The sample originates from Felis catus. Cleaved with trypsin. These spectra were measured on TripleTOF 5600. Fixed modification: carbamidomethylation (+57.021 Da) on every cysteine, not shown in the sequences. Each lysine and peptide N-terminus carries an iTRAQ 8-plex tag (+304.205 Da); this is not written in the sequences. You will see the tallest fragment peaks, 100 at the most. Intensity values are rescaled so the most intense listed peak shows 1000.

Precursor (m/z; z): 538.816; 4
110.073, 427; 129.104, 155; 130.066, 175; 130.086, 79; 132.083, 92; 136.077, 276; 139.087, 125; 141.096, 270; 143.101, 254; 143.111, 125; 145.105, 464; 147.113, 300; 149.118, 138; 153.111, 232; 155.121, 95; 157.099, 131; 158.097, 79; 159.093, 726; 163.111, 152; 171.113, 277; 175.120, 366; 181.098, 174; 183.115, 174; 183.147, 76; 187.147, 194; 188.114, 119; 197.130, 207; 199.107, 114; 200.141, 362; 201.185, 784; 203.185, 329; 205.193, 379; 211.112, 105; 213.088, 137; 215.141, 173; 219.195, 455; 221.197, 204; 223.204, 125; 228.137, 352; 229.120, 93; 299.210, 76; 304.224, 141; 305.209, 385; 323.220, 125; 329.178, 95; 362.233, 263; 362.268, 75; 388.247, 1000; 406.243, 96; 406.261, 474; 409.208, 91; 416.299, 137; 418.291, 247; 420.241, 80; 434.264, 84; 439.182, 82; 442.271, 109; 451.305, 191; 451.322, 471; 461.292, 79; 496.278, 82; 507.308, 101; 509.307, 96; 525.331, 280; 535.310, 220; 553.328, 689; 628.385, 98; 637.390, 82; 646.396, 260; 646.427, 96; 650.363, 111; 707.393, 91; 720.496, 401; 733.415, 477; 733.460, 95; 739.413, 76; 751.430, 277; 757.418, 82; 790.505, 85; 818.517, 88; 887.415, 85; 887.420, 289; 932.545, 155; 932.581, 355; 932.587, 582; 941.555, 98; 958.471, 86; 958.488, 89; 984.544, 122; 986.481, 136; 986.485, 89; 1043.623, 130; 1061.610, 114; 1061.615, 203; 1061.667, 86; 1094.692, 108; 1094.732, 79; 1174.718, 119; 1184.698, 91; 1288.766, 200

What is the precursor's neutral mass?
The calculation (m/z − 1.00728) × 4 returns 2151.235 Da.

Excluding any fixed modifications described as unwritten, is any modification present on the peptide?
No modifications to list.

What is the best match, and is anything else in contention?
TFPTINIEPDIKR (very strong)

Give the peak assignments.
175.120 is y1 +R | 720.496 is y3 +IK | 932.581 is y5 +PD | 1061.615 is y6 +E | 1174.718 is y7 +I | 1288.766 is y8 +N | 406.261 is b1 +T | 553.328 is b2 +F | 751.430 is b4 +PT | 818.517 is y4-NH3 | 1043.623 is y6-H2O | 535.310 is b2-H2O | 733.415 is b4-H2O | 525.331 is a2

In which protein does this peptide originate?
Glutathione peroxidase (GPX2, A0ABI7ZG21), residues 171 to 183.

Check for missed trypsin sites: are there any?
1 found, after K12.

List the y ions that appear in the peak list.
y1, y3, y5, y6, y7 and y8.